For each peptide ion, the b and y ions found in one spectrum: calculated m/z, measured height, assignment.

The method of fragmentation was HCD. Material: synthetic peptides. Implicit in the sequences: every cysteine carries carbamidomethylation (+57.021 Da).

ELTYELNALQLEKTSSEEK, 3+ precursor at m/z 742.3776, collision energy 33
BEGIN PEAKS
147.113   24 <y1>
243.134   70 <b2>
276.155   35 <y2>
344.182   19 <b3>
404.706   2 <y7²⁺>
405.198   7 <y3>
492.230   17 <y4>
507.245   8 <b4>
525.769   3 <y9²⁺>
579.262   27 <y5>
589.799   14 <y10²⁺>
636.288   2 <b5>
646.341   27 <y11²⁺>
680.310   45 <y6>
681.859   32 <y12²⁺>
738.881   66 <y13²⁺>
795.423   100 <y14²⁺>
808.405   40 <y7>
859.944   84 <y15²⁺>
934.452   3 <b8>
937.447   47 <y8>
941.476   42 <y16²⁺>
992.000   35 <y17²⁺>
1050.531   61 <y9>
1178.590   44 <y10>
1291.674   32 <y11>
1362.711   17 <y12>
1476.754   12 <y13>
1589.838   3 <y14>
END PEAKS

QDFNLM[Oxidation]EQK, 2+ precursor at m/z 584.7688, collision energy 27
BEGIN PEAKS
147.113   38 <y1>
244.093   50 <b2>
275.171   29 <y2>
389.692   5 <y6²⁺>
391.161   17 <b3>
404.214   31 <y3>
463.226   17 <y7²⁺>
505.204   7 <b4>
551.249   100 <y4>
664.333   71 <y5>
778.376   64 <y6>
894.366   2 <b7>
925.445   60 <y7>
1022.425   2 <b8>
1040.472   21 <y8>
END PEAKS

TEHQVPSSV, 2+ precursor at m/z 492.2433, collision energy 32
BEGIN PEAKS
118.086   30 <y1>
205.118   45 <y2>
231.098   2 <b2>
292.150   6 <y3>
298.145   2 <b5²⁺>
346.672   4 <b6²⁺>
368.156   24 <b3>
389.203   27 <y4>
496.215   79 <b4>
595.283   100 <b5>
692.336   4 <b6>
779.368   7 <b7>
866.400   5 <b8>
END PEAKS

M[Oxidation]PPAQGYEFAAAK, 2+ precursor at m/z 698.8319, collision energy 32
BEGIN PEAKS
147.113   32 <y1>
218.150   36 <y2>
245.095   27 <b2>
289.187   25 <y3>
342.148   6 <b3>
360.224   20 <y4>
413.185   8 <b4>
492.743   4 <y9²⁺>
507.293   26 <y5>
576.788   38 <y11²⁺>
625.314   88 <y12²⁺>
636.335   8 <y6>
799.398   12 <y7>
856.420   65 <y8>
984.479   33 <y9>
1055.516   40 <y10>
1152.568   100 <y11>
1249.621   17 <y12>
END PEAKS

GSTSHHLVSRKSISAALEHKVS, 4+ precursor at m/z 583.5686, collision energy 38
BEGIN PEAKS
106.050   64 <y1>
145.061   42 <b2>
205.118   18 <y2>
235.640   27 <y4²⁺>
300.161   7 <y5²⁺>
304.133   6 <b6²⁺>
333.213   87 <y3>
356.703   30 <y6²⁺>
360.675   10 <b7²⁺>
381.212   8 <y11³⁺>
392.222   17 <y7²⁺>
470.199   45 <b5>
470.272   100 <y4>
516.946   7 <b15³⁺>
540.625   6 <b16³⁺>
595.823   12 <b11²⁺>
599.315   73 <y5>
607.258   47 <b6>
621.334   27 <b18³⁺>
639.339   18 <b12²⁺>
695.881   24 <b13²⁺>
709.719   22 <b20³⁺>
712.399   41 <y6>
713.412   15 <y13²⁺>
720.342   24 <b7>
739.397   30 <b14²⁺>
756.928   10 <y14²⁺>
774.916   55 <b15²⁺>
783.436   22 <y7>
810.434   84 <b16²⁺>
819.411   11 <b8>
854.473   15 <y8>
866.976   11 <b17²⁺>
931.498   29 <b18²⁺>
END PEAKS